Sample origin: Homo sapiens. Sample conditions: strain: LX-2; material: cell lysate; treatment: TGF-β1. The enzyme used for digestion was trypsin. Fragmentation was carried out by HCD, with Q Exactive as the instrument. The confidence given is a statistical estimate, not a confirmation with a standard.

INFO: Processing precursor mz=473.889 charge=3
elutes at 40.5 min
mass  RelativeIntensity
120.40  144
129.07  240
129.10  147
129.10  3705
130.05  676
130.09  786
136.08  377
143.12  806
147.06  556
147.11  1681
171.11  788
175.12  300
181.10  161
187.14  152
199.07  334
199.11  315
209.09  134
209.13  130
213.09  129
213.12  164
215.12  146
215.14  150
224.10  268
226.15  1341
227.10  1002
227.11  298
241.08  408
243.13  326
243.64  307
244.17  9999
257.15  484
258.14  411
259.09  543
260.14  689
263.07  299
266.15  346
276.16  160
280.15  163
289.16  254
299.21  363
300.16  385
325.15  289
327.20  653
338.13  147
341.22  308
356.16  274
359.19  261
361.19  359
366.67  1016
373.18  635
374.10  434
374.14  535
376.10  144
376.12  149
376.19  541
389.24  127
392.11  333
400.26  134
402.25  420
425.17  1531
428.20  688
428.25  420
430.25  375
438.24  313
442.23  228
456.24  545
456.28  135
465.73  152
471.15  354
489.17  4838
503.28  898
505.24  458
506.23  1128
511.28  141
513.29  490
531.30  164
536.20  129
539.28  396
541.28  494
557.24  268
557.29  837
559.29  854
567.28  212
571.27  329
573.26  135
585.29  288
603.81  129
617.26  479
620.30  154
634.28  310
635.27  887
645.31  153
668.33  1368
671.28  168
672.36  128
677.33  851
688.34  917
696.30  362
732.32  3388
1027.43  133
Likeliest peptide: MKGLEEPEM(+15.99)DPK 0.99
Modified residues: oxidation on M9 | Theoretical neutral mass: 1418.6422 Da | Cleavages seen: 9 of 11 | Neutral mass: 1418.645 Da
Assigned peaks:
  147.11 y1+
  244.17 y2+
  359.19 y3+
  506.23 y4+
  635.27 y5+
  732.32 y6+
  366.67 y6++
  260.14 b2+
  430.25 b4+
  559.29 b5+
  280.15 b5++
  688.34 b6+
  129.10 y1-H2O+
  130.09 y1-NH3+
  226.15 y2-H2O+
  442.23 y4-CH4SO+
  571.27 y5-CH4SO+
  617.26 y5-H2O+
  668.33 y6-CH4SO+
  541.28 b5-H2O+
  402.25 a4+
  531.30 a5+
  299.21 int(KGL)
  300.16 int(GLE)
  374.10 int(EM(+15.99)D-H2O)
  374.14 int(PEM(+15.99))
  392.11 int(EM(+15.99)D)
  428.25 int(KGLE)
  489.17 int(PEM(+15.99)D)